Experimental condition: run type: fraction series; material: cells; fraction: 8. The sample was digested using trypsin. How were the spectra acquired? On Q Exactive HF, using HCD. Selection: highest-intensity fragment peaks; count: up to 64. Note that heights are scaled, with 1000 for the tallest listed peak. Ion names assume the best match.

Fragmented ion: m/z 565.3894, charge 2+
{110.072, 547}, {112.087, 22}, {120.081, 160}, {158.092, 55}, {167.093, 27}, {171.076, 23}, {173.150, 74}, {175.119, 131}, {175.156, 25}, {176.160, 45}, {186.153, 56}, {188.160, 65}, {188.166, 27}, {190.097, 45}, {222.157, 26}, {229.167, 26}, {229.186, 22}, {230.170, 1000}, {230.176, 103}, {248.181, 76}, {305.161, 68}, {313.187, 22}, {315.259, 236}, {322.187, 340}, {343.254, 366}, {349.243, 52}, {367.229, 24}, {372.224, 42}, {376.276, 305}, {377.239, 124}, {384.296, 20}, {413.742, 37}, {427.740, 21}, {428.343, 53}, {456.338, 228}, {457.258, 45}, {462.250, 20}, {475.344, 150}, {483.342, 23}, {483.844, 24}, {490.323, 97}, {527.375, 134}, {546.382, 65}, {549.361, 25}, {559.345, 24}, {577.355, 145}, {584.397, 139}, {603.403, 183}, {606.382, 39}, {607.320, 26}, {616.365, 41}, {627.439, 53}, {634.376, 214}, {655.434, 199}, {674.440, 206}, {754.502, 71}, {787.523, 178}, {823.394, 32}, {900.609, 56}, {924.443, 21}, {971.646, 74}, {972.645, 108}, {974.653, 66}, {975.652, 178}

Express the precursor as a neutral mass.
1128.764 Da, from (m/z − 1.00728) × 2.

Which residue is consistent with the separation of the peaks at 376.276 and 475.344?
Measured gap 99.068 versus residue mass 99.068: a match to valine (V).

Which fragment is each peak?
376.276 -> y1 +K[TMT6plex]; 475.344 -> y2 +V; 546.382 -> y3 +A; 603.403 -> y4 +G; 674.440 -> y5 +A; 787.523 -> y6 +L; 343.254 -> b1 +[TMT6plex]-L; 456.338 -> b2 +L; 527.375 -> b3 +A; 584.397 -> b4 +G; 655.434 -> b5 +A; 754.502 -> b6 +V; 315.259 -> a1; 428.343 -> a2; 627.439 -> a5; 313.187 -> internal LAGA; 230.170 -> cleaved tag

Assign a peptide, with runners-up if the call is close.
* [TMT6plex]-LLAGAVK[TMT6plex] (0.99)

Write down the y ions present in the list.
y1, y2, y3, y4, y5 and y6.

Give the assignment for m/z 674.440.
Ion y5 is the peak at m/z 674.440: the last 5 residues (AGAVK), charge 1+.

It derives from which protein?
PSME3-interacting protein (PSME3IP1, Q9GZU8), residues 152 to 158.